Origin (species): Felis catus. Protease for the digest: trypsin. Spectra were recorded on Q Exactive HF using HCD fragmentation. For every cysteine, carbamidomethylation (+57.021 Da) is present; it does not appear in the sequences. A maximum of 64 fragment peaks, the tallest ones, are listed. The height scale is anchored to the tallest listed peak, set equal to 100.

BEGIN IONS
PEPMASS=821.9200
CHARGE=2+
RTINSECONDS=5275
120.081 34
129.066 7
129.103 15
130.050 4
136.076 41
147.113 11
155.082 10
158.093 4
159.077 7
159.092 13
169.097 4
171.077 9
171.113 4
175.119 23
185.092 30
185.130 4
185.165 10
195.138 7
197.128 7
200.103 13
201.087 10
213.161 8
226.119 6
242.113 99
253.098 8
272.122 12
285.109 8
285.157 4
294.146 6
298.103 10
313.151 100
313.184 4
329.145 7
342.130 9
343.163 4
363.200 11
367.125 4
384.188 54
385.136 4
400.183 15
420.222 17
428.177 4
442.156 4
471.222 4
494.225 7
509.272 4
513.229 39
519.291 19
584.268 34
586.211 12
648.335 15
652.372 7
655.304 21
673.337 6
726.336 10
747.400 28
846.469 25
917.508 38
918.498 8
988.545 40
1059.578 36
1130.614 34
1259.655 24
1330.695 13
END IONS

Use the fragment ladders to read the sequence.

Taking the precursor at m/z 821.9200 with its charge of 2+, we get a neutral mass of 1641.825 Da.

y series from the C-terminal end, starting value H2O + H+ (19.018):
y1 175.119: +156.101 = R
y3 363.200: +188.081 = a gap (could be G + M, or S + T, in either order)
y4 420.222: +57.022 = G
y5 519.291: +99.069 = V
y6 648.335: +129.044 = E
y7 747.400: +99.065 = V
y8 846.469: +99.069 = V
y9 917.508: +71.039 = A
y10 988.545: +71.037 = A
y11 1059.578: +71.033 = A
y12 1130.614: +71.036 = A
y13 1259.655: +129.041 = E
y14 1330.695: +71.040 = A
MH+ minus the last y ion: 312.14 = residues left unassigned

b ions read from the N-terminal end; the starting point is a proton (1.007):
b2 185.092: +184.085 = a gap (could be P + S, in either order)
b3 242.113: +57.021 = G
b4 313.151: +71.038 = A
b5 384.188: +71.037 = A
b6 513.229: +129.041 = E
b7 584.268: +71.039 = A
b8 655.304: +71.036 = A
b9 726.336: +71.032 = A

Partial sequence: [gap 184.085]GAAEAAAAVVEVG[gap 188.081]R.

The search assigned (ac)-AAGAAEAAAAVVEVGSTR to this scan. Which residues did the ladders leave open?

184.085: (ac)-AA, 184.085 by calculation
188.081: ST, 188.080 by calculation
Whole peptide: calculated 1641.832 Da, measured 1641.825.

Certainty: 99%
Peak annotations: 129.066 AG internal, 158.093 y1-NH3, 171.113 AV internal, 175.119 y1, 185.092 b2, 200.103 AGA internal, 201.087 AE internal, 242.113 b3, 272.122 AAE internal, 285.157 a4, 313.151 b4, 329.145 GAAE internal, 343.163 AAEA internal, 363.200 y3, 384.188 b5, 420.222 y4, 513.229 b6, 519.291 y5, 584.268 b7, 648.335 y6, 655.304 b8, 726.336 b9, 747.400 y7, 846.469 y8, 917.508 y9, 988.545 y10, 1059.578 y11, 1130.614 y12, 1259.655 y13, 1330.695 y14